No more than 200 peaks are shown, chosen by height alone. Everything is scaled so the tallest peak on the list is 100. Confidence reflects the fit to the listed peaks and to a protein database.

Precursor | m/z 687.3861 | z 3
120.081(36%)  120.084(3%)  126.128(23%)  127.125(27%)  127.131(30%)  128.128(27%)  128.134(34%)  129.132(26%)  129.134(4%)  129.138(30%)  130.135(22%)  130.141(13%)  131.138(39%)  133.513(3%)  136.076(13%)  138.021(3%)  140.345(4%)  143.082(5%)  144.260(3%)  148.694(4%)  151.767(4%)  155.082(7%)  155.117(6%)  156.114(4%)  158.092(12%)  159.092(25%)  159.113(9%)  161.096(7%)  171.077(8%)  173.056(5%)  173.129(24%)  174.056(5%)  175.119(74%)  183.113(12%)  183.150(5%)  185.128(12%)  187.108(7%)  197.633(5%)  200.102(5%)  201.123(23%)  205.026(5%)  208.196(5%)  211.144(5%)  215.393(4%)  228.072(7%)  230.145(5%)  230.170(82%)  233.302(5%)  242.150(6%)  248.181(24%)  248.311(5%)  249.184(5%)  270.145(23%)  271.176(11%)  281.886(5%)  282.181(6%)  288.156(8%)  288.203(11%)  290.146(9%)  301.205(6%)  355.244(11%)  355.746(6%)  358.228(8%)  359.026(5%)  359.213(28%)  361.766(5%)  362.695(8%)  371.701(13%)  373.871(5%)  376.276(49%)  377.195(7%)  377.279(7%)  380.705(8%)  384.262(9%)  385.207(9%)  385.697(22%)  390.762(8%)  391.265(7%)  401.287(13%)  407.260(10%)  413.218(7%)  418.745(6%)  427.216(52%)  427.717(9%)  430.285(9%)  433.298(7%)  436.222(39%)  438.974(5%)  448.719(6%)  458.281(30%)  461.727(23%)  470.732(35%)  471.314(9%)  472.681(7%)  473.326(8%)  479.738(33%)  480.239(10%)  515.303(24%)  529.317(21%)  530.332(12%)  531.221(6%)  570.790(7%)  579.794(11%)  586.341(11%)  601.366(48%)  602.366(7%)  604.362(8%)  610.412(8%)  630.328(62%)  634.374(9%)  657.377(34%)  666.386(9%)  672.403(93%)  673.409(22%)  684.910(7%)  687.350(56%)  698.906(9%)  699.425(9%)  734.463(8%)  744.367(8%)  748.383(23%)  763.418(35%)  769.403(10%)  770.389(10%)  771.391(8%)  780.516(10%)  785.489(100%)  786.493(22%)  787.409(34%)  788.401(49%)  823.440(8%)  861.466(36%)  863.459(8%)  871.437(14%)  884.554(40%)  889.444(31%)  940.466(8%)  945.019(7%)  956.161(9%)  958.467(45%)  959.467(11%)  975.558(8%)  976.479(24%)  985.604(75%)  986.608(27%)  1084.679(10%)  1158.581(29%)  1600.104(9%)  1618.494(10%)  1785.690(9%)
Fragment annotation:
mz,ion
175.119,y1
288.203,y2
401.287,y3
530.332,y4
601.366,y5
672.403,y6
785.489,y7
884.554,y8
985.604,y9
1084.679,y10
359.213,b1
458.281,b2
515.303,b3
630.328,b4
788.401,b6
889.444,b7
976.479,b8
158.092,y1-NH3
271.176,y2-NH3
384.262,y3-NH3
770.389,b6-H2O
871.437,b7-H2O
958.467,b8-H2O
1158.581,b10-H2O
430.285,a2
143.082,AA internal
159.113,SV-CO internal
173.056,GD internal
173.129,VT-CO internal
183.113,VT-H2O internal
185.128,LA internal
187.108,SV internal
201.123,VT internal
270.145,TSV-H2O internal
288.156,TSV internal
385.207,LAAE internal
230.170,cleaved tag
126.128,tag reporter
127.125,tag reporter
127.131,tag reporter
128.128,tag reporter
128.134,tag reporter
129.132,tag reporter
129.134,tag reporter
129.138,tag reporter
130.135,tag reporter
130.141,tag reporter
131.138,tag reporter
602.366,y5 M+1
673.409,y6 M+1
771.391,b6-H2O M+1
786.493,y7 M+1
959.467,b8-H2O M+1
986.608,y9 M+1
Assignment: [+229.1629]-EVGDGTTSVTVLAAELLR [99%]
PTMs: a TMT 6/10/11-plex tag on the N-terminus
Formula: C86[13C]4H155N22[15N]O31
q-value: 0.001
Organism: Homo sapiens
Neutral mass: 2059.136 Da
Peptide ends: one end was not made by the enzyme

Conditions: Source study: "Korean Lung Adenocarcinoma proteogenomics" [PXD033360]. The sample derives from Homo sapiens. Sample conditions: material: lung tissue; clinical group: never-smoker lung adenocarcinoma without EGFR or ALK alteration; extract: tryptic peptides, high-pH reversed-phase fraction, global proteome; fraction: 16. The peptides come from proteins digested with trypsin. Mass spectrometer: Q Exactive. Fragmentation method: HCD.